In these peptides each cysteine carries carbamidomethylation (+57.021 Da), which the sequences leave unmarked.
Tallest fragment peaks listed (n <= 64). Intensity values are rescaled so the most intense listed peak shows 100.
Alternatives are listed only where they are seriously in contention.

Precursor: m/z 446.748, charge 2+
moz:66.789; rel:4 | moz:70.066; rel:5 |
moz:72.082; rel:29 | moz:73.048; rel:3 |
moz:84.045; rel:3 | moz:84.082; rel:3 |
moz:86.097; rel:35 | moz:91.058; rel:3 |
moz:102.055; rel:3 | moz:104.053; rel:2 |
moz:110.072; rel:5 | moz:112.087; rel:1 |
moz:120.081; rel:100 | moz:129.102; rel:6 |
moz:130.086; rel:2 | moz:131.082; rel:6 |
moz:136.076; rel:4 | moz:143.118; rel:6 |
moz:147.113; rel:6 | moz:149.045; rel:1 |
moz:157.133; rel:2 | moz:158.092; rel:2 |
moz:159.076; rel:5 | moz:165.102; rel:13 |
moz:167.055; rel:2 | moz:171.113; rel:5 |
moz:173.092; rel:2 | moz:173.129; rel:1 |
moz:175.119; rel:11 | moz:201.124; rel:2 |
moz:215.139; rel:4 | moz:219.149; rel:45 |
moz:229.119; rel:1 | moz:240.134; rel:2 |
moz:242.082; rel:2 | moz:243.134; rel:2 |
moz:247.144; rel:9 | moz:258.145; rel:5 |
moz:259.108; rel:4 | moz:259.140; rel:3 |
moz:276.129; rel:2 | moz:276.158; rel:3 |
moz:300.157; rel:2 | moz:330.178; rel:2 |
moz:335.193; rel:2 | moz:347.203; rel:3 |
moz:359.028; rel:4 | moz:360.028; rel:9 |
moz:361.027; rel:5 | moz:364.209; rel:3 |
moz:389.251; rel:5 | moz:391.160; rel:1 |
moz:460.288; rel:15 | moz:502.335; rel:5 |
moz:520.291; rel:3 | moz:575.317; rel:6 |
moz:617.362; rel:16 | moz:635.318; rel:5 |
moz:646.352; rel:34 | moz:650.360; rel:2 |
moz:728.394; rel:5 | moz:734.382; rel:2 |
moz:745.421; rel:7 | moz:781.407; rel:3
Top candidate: FVADITAR (confidence 0.95)
Mods: none
Chemical formula: C40H65N11O12
Bonds covered: 6 of 7
Source protein: Small ribosomal subunit protein uS2 (rpsB, Q1D1H9)
Protein positions: 59-66
Observed mass: 891.481 Da
Stretches of unproven order: T6-A7
Identified fragments: 72.082 -> V immonium | 86.097 -> L/I immonium | 112.087 -> R-NH3 immonium | 120.081 -> F immonium | 143.118 -> VA-CO internal | 158.092 -> y1-NH3 | 171.113 -> VA internal | 173.092 -> TA internal | 175.119 -> y1 | 201.124 -> DI-CO internal | 215.139 -> IT internal | 219.149 -> a2 | 229.119 -> DI internal | 247.144 -> b2 | 300.157 -> ADI internal | 330.178 -> y3-NH3 | 347.203 -> y3 | 364.209 -> y7-H2O++ | 460.288 -> y4 | 575.317 -> y5 | 646.352 -> y6 | 728.394 -> y7-NH3 | 745.421 -> y7
Probably mixed in: FQDIITR [z=2] - 389.251 -> y3 | 391.160 -> b3 | 502.335 -> y4 | 617.362 -> y5

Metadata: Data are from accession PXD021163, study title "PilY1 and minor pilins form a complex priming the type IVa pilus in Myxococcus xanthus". The sample originates from Myxococcus xanthus DK 1622. Sample conditions: strain: DK1622 derivative. The peptides result from digestion with trypsin. Tandem mass spectra were obtained on Q Exactive.